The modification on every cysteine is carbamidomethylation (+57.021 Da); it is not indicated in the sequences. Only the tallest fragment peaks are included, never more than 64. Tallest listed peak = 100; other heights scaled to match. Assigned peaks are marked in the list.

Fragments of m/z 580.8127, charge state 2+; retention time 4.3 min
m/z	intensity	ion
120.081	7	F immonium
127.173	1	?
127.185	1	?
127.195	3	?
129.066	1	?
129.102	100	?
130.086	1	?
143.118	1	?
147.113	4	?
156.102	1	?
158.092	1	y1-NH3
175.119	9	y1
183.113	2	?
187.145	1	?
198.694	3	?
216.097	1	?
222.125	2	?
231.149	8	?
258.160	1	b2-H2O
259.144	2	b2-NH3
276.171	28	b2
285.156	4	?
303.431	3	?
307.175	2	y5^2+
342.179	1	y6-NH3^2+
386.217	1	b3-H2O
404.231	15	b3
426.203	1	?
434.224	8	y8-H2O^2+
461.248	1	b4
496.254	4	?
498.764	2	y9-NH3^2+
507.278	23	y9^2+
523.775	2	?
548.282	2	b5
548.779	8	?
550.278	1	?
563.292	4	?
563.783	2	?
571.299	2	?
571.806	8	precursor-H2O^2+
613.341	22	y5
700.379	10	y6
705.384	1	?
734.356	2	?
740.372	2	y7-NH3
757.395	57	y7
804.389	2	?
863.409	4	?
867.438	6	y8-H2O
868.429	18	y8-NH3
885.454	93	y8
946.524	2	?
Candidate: FKQGSPNNIR - firm
Chemical formula: C50H81N17O15
Theoretical neutral mass: 1159.6098 Da
Precursor error: +0.9 ppm
Share of listed intensity explained: 65%
Bonds covered: 6 of 9
Residues whose order the peaks leave open: P6-I9

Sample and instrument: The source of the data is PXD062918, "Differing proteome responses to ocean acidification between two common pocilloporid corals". The material is from Stylophora pistillata. The study asks how two pocilloporid corals, Stylophora pistillata and Pocillopora damicornis, adjust their proteomes to ocean acidification. Colonies were kept for about two months in seawater at control (~480 ppm), moderate (~940 ppm) or high (~2800 ppm) pCO2, and whole-body tissue was analysed by label-free quantitative proteomics with three or more replicates per species and treatment. Sample details: material: whole body tissue; treatment: seawater pCO2 ~480 ppm (control); time: 62 days; medium: seawater at 28 C; method: Q Exactive HF, label-free. Enzymatic digestion was performed using trypsin. Fragmentation type: HCD.